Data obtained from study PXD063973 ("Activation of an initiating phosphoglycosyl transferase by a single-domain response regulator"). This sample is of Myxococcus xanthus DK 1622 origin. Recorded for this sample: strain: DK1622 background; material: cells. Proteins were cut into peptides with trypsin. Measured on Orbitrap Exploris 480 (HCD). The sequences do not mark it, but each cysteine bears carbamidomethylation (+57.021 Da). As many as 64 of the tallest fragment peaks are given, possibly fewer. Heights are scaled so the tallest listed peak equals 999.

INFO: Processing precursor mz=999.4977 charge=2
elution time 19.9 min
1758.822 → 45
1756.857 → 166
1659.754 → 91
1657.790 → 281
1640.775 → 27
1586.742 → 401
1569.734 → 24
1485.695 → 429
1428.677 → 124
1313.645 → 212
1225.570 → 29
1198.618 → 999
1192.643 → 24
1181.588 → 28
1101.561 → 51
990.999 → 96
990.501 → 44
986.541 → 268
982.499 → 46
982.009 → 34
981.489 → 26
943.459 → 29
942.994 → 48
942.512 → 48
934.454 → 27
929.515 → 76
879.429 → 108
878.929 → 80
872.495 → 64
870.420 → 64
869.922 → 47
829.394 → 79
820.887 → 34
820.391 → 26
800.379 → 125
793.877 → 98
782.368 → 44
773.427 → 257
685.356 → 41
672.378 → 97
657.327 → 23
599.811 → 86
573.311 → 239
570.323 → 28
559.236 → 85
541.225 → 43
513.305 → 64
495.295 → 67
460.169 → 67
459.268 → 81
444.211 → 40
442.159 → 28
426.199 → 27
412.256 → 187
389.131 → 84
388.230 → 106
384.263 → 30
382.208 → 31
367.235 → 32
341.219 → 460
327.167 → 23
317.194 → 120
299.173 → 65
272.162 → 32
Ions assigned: 317.194: y3, 388.230: y4, 459.268: y5, 573.311: y6, 672.378: y7, 773.427: y8, 872.495: y9, 929.515: y10, 986.541: y11, 1101.561: y12, 1198.618: y13, 599.811: y13(2+), 1313.645: y14, 657.327: y14(2+), 1428.677: y15, 1485.695: y16, 1586.742: y17, 793.877: y17(2+), 1657.790: y18, 829.394: y18(2+), 1756.857: y19, 878.929: y19(2+), 341.219: b3, 412.256: b4, 513.305: b5, 570.323: b6, 685.356: b7, 800.379: b8, 1225.570: b13, 1181.588: y13-NH3, 820.391: y18-H2O(2+), 820.887: y18-NH3(2+), 869.922: y19-H2O(2+), 870.420: y19-NH3(2+), 495.295: b5-H2O, 782.368: b8-H2O, 879.429: b9-H2O, 384.263: a4, 990.501: parent-H2O(2+), 272.162: int VAT, 299.173: int QVA, 389.131: int TGDD, 426.199: int PN(+0.98)GGV, 990.999: parent-H2O(2+) iso1
Call: IQVATGDDPN(+0.98)GGVTVNAAAAR
Confidence: 0.99
Alternatives: -
Modified residues: deamidation on N10
Theoretical neutral mass: 1996.9814 Da
Mass error: -0.3 ppm
Explained intensity: 88%
Cleavages seen: 17 of 20
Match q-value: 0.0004
Species: Myxococcus xanthus
Measured neutral mass: 1996.981 Da